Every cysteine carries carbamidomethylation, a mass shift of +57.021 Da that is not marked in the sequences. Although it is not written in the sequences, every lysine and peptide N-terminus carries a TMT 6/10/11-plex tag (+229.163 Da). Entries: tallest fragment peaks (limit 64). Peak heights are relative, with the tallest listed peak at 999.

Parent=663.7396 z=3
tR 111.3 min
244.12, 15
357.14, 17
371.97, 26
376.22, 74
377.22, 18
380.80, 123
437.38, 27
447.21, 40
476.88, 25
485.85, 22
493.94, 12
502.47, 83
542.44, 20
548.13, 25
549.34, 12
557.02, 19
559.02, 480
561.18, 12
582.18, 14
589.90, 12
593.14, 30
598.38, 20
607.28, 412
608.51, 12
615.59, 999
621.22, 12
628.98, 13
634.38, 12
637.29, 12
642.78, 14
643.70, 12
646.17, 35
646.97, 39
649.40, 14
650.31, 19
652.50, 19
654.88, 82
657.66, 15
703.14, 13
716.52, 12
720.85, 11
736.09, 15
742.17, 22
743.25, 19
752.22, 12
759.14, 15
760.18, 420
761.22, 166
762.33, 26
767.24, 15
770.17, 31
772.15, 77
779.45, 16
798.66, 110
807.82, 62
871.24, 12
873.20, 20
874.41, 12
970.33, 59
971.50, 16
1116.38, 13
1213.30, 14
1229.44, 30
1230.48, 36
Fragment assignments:
* 376.22 = y1
* 377.22 = y1 isotope
* 380.80 = y5++
* 437.38 = y6++
* 447.21 = y2
* 502.47 = b7++
* 548.13 = y3
* 559.02 = b8++
* 615.59 = b9++
* 646.17 = y4-NH3
* 654.88 = b10-H2O++
* 742.17 = y5-H2O
* 760.18 = y5
* 761.22 = y5 isotope
* 798.66 = b13-H2O++
* 1229.44 = b9
Suggested sequence: IFSELLALLPDTAK
Confidence: 0.99
Modified residues: only the fixed ones; Theoretical neutral mass: 1988.1964 Da; Error: +0.3 ppm; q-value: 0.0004; Protein: E3 ubiquitin-protein ligase ZNF598 (Znf598, Q80YR4); Residues: 814-827; Precursor neutral mass: 1988.197 Da

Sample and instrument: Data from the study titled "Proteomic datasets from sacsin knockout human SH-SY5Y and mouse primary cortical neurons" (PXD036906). Species: Mus musculus. Digestion was done with trypsin. Fragmentation by CID. MS2 resolution: low (0.5 m/z tolerance).